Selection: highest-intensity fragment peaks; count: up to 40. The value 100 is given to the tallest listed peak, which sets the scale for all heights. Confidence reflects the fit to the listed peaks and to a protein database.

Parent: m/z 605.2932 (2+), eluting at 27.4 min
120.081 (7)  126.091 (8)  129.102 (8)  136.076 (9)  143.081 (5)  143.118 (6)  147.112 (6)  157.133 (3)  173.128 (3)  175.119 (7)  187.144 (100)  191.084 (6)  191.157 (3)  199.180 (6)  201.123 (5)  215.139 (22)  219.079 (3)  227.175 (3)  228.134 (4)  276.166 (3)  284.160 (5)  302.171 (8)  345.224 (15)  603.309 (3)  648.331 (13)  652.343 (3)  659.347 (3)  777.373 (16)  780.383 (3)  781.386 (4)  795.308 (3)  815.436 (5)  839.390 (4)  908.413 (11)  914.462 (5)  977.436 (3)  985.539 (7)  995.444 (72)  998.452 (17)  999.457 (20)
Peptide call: TISMESTDGLR
ID confidence: near certain
Modified residues: none | Formula: C48H84N14O20S | Theoretical neutral mass: 1208.5707 Da | Error: +0.9 ppm | Intensity explained: 66% | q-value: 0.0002 | Stretches of unproven order: T1-I2, S6-D8, G9-L10
Ions assigned:
187.144,a2
995.444,y9
215.139,b2
777.373,y7
345.224,y3
648.331,y6
908.413,y8
302.171,b3
175.119,y1
191.084,int. SM-CO
201.123,int. IS
284.160,b3-H2O
219.079,int. SM
173.128,int. IS-CO
977.436,y9-H2O

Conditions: enzyme=trypsin. Setup: Orbitrap Fusion, HCD.